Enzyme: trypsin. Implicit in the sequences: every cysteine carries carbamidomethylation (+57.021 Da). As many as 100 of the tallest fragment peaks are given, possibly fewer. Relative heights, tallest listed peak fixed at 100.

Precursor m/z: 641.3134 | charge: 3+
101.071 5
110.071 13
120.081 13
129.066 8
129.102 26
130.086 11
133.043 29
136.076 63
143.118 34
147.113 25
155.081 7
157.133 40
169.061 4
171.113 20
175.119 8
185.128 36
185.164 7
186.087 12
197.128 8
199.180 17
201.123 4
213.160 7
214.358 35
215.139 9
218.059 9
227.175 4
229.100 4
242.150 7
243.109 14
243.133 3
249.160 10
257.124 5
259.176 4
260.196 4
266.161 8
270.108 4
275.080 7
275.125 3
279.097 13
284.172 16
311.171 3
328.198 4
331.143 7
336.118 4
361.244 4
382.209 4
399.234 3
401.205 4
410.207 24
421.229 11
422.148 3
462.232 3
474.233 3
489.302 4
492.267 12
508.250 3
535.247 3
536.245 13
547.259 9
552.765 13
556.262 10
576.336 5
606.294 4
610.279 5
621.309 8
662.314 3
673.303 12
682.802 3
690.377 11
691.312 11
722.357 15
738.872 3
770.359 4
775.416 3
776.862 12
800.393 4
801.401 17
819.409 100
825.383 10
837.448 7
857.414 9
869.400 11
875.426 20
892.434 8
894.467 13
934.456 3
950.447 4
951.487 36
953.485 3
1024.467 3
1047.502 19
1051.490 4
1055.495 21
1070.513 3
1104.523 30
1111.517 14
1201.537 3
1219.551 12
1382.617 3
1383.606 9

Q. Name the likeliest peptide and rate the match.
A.
* LAGQGLYDGPMPTEAHHK	confident, 99%

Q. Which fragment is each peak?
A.
y1	147.113
y2	284.172
y3	421.229
y4	492.267
y5	621.309
y6	722.357
y7	819.409
y7 2+	410.207
y8	950.447
y9	1047.502
y10	1104.523
y10 2+	552.765
y11	1219.551
y11 2+	610.279
y12	1382.617
y14 2+	776.862
y16 2+	869.400
b2	185.128
b3	242.150
b9	875.426
y1-H2O	129.102
y1-NH3	130.086
y2-H2O	266.161
y7-H2O	801.401
y7-H2O 2+	401.205
y11-H2O	1201.537
y12-H2O 2+	682.802
b8-H2O	800.393
b9-H2O	857.414
a2	157.133
int AG	129.066
int GL-CO	143.118
int GP	155.081
int GL	171.113
int GQ	186.087
int PM	229.100
int GQG	243.109
int AGQ	257.124
int DGP	270.108
int HH	275.125
int YD	279.097
int YDG	336.118
int QGLY	462.232
int PTEAH	536.245
int PTEAHH	673.303
imm(Q)	101.071
imm(H)	110.071
imm(Y)	136.076

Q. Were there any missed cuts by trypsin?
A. Count: 0.

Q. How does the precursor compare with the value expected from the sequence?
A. The calculated m/z comes out at 641.3124, for an error of +1.6 ppm.

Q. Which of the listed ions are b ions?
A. b2, b3 and b9.